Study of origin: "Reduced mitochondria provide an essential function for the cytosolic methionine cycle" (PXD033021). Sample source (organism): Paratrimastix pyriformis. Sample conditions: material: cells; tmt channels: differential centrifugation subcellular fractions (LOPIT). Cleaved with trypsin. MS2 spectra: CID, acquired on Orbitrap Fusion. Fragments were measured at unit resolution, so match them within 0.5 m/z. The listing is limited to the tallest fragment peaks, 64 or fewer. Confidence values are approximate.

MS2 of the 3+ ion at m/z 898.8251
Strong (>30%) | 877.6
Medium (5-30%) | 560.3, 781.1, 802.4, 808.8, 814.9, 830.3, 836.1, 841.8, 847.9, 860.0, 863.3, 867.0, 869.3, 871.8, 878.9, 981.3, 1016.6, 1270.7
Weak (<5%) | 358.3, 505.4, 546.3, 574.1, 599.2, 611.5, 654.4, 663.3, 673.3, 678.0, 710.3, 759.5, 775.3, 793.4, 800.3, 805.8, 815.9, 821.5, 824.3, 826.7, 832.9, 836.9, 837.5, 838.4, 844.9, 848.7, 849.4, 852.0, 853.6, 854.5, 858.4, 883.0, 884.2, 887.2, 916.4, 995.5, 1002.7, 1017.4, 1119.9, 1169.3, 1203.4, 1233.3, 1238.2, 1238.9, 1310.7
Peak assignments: {"560.3": "b6++", "663.3": "y6", "802.4": "b15+++", "830.3": "b16-H2O+++", "836.1": "b16+++", "852.0": "b9++", "863.3": "y8", "869.3": "b17+++", "981.3": "b11++", "1016.6": "b12++", "1169.3": "y17++"}
Top candidate: [+229.1629]-QFTVGK[+229.1629]PEK[+229.1629]EEAPM[+15.9949]ETVA
Conf.: very likely
Mods: a TMT 6/10/11-plex tag on the N-terminus, a TMT 6/10/11-plex tag on K6, a TMT 6/10/11-plex tag on K9 and oxidation on M14
Monoisotopic mass: 2693.4555 Da
Mass error: -0.7 ppm
Intensity explained: 32%
Backbone bonds with an ion: 9 of 17
Species: Paratrimastix pyriformis